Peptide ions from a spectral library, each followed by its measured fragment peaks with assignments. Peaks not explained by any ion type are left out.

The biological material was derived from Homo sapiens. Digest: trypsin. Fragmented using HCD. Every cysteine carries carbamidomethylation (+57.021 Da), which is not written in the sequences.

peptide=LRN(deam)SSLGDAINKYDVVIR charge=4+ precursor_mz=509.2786
136.076 (9%) "Y immonium"
173.056 (6%) "internal-GD"
175.119 (19%) "y1"
228.134 (5%) "internal-IN"
243.146 (13%) "internal-NK"
244.093 (16%) "internal-GDA"
253.167 (6%) "b2-NH3"
288.203 (22%) "y2"
357.177 (5%) "internal-LGDA"
387.272 (36%) "y3"
422.712 (5%) "b8++"
446.767 (12%) "y7++"
472.253 (7%) "b4"
486.340 (32%) "y4"
495.275 (9%) "y8-NH3++"
503.788 (42%) "y8++"
521.236 (6%) "internal-NKYD"
531.289 (20%) "a5"
541.273 (39%) "b5-H2O"
551.820 (5%) "y9-NH3++"
559.284 (100%) "b5"
560.332 (18%) "y9++"
560.832 (21%) "y9++ isotope"
595.849 (41%) "y10++"
601.368 (34%) "y5"
644.375 (22%) "a6"
653.363 (24%) "y11++"
672.368 (31%) "b6"
681.873 (72%) "y12++"
729.390 (17%) "b7"
764.431 (63%) "y6"
774.886 (10%) "b14++"
844.416 (26%) "b8"
892.525 (20%) "y7"
915.455 (11%) "b9"
989.539 (6%) "y8-NH3"
1006.569 (29%) "y8"
Assignment confidence: 0.99

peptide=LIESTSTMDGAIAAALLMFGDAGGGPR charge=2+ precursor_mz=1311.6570
175.119 (6%) "y1"
199.181 (8%) "a2"
227.176 (7%) "b2"
356.218 (6%) "b3"
386.215 (6%) "y4"
443.235 (14%) "y5"
514.275 (30%) "y6"
526.288 (9%) "b5-H2O"
613.319 (4%) "b6-H2O"
629.300 (10%) "y7"
686.323 (46%) "y8"
714.368 (8%) "b7-H2O"
833.391 (62%) "y9"
845.413 (6%) "b8-H2O"
964.432 (73%) "y10"
978.444 (8%) "b9"
1077.516 (58%) "y11"
1088.497 (11%) "b11-H2O"
1106.501 (17%) "b11"
1190.600 (52%) "y12"
1201.576 (7%) "b12-H2O"
1219.589 (9%) "b12"
1261.637 (59%) "y13"
1290.625 (6%) "b13"
1332.675 (60%) "y14"
1403.712 (100%) "y15"
1432.705 (5%) "b15"
1516.797 (45%) "y16"
1587.842 (8%) "y17"
1644.855 (23%) "y18"
1759.883 (26%) "y19"
1890.921 (11%) "y20"
1991.967 (6%) "y21"
Assignment confidence: 0.99

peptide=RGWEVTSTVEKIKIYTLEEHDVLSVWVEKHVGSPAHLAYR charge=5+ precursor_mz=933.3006
110.072 (14%) "H immonium"
159.093 (6%) "W immonium"
175.120 (5%) "y1"
209.141 (7%) "internal-HV-CO"
237.136 (10%) "internal-HV"
253.095 (8%) "internal-HD"
409.222 (7%) "y3"
522.309 (6%) "y4"
529.255 (11%) "b4"
604.324 (17%) "y11++"
628.324 (10%) "b5"
659.366 (8%) "y5"
668.373 (8%) "y12++"
684.872 (14%) "b12-H2O++"
693.877 (21%) "b12++"
729.373 (8%) "b6"
757.919 (5%) "b13++"
805.464 (7%) "b14-H2O++"
814.462 (6%) "b14++"
816.404 (4%) "b7"
827.457 (28%) "y7"
839.105 (14%) "b21+++"
872.127 (8%) "b22+++"
875.468 (7%) "y15++"
895.997 (4%) "b15++"
896.493 (6%) "b15++ isotope"
899.440 (8%) "b8-H2O"
914.490 (11%) "y8"
917.453 (11%) "b8"
953.498 (4%) "y9-H2O"
968.520 (12%) "y17++"
971.511 (100%) "y9"
988.534 (7%) "a9"
1016.524 (24%) "b9"
1025.065 (10%) "y18++"
1025.563 (14%) "y18++ isotope"
1067.587 (8%) "b18++"
1070.581 (44%) "y10"
1074.597 (10%) "y19++"
1117.563 (5%) "a10"
1132.112 (18%) "b19++"
1145.566 (37%) "b10"
1207.641 (31%) "y11"
1273.660 (10%) "b11"
1335.729 (5%) "y12"
Assignment confidence: 0.99

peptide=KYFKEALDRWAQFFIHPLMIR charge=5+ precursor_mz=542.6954
101.071 (4%) "Q immonium"
102.055 (5%) "E immonium"
110.072 (100%) "H immonium"
120.081 (56%) "F immonium"
136.076 (14%) "Y immonium"
175.119 (9%) "y1"
183.149 (11%) "internal-PL-CO"
211.144 (6%) "internal-PL"
275.138 (5%) "b2-NH3"
276.171 (5%) "internal-FK"
315.194 (66%) "y5++"
340.177 (7%) "b5-NH3++"
383.723 (15%) "y6++"
419.243 (26%) "y3"
439.233 (9%) "b3"
512.933 (4%) "b12+++"
513.801 (6%) "y8++"
532.329 (20%) "y4"
536.286 (5%) "internal-QFFI"
539.290 (50%) "prec-NH3^5"
539.491 (68%) "prec-NH3^5 isotope"
539.691 (62%) "prec-NH3^5 2nd isotope"
539.891 (51%) "prec-NH3^5 3rd isotope"
567.329 (7%) "b4"
572.312 (7%) "y13+++"
587.335 (10%) "y9++"
610.658 (12%) "y14+++"
629.380 (83%) "y5"
642.854 (4%) "y10-NH3++"
648.355 (16%) "y15+++"
672.033 (23%) "y16+++"
694.365 (6%) "b16+++"
696.363 (4%) "b5"
715.048 (11%) "y17+++"
715.381 (20%) "y17+++ isotope"
757.743 (8%) "y18+++"
766.438 (13%) "y6"
768.902 (8%) "b12++"
833.926 (6%) "b13-NH3++"
842.433 (16%) "b13++"
879.518 (5%) "y7"
907.454 (9%) "b14-NH3++"
915.968 (16%) "b14++"
916.471 (20%) "b14++ isotope"
963.999 (6%) "b15-NH3++"
972.510 (11%) "b15++"
Assignment confidence: 0.99